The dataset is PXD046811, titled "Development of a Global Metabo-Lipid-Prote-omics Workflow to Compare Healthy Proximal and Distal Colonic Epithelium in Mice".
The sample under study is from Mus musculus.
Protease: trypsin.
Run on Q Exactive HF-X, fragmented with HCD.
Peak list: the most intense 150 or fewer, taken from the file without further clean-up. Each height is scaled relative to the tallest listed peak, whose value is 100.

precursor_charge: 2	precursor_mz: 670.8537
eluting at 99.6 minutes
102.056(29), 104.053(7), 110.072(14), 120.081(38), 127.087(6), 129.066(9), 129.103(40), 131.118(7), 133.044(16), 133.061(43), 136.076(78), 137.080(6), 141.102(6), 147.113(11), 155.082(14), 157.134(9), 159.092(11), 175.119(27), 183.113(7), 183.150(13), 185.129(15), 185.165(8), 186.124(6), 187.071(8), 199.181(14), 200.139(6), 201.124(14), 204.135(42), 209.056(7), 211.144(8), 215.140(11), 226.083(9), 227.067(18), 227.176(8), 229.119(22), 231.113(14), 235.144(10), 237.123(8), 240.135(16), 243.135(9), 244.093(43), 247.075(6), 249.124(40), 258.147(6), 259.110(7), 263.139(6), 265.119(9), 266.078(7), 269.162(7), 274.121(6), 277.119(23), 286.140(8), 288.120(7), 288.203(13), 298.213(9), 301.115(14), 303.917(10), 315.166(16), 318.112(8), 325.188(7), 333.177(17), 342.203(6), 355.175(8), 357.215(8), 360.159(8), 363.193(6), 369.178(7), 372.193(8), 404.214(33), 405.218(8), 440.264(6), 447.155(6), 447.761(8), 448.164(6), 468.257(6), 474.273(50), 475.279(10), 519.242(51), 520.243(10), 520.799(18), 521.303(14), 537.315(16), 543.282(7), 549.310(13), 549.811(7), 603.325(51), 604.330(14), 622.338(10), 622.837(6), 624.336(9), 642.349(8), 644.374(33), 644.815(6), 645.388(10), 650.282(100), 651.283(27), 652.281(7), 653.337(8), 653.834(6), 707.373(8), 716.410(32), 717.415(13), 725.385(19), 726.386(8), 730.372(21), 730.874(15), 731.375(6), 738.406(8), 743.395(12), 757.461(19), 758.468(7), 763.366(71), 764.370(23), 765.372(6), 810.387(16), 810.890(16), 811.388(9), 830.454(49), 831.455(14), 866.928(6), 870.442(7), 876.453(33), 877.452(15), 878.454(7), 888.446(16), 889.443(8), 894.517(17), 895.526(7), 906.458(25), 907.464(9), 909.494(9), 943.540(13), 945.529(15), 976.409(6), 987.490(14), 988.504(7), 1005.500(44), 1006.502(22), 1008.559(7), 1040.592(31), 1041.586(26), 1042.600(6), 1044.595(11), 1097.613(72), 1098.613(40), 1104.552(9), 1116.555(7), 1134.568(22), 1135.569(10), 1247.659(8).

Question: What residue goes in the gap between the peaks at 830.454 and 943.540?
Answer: Here the gap is 113.086, a match for leucine or isoleucine (L/I) with its residue mass of 113.084.

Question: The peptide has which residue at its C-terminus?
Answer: Arginine, R.

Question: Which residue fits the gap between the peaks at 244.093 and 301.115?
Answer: Measured gap 57.022 versus residue mass 57.021: a match to glycine (G).

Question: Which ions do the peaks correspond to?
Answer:
175.119,y1
288.203,y2
603.325,y4
716.410,y5
830.454,y6
943.540,y7
1040.592,y8
520.799,y8++
1097.613,y9
549.310,y9++
244.093,b2
301.115,b3
226.083,b2-H2O
227.067,b2-NH3
325.188,internal PLN
102.056,imm. E
159.092,imm. W
521.303,y8++ iso1
549.811,y9++ iso1
604.330,y4 iso1
717.415,y5 iso1
831.455,y6 iso1
1041.586,y8 iso1
1098.613,y9 iso1

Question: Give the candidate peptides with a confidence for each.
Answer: DQGPLNIEWLR
Est. probability: 99%
Likely interfering peptide: EKVGEVTYVELLMDAEGK (3+), giving y1 147.113, y2 204.135, b2 258.147, y3 333.177, b3 357.215, y4 404.214, y5 519.242, b5 543.282, b6 642.349, y6 650.282, b7 743.395, y7 763.366, y8 876.453, b8 906.458, y9 1005.500, b10 1134.568, b11 1247.659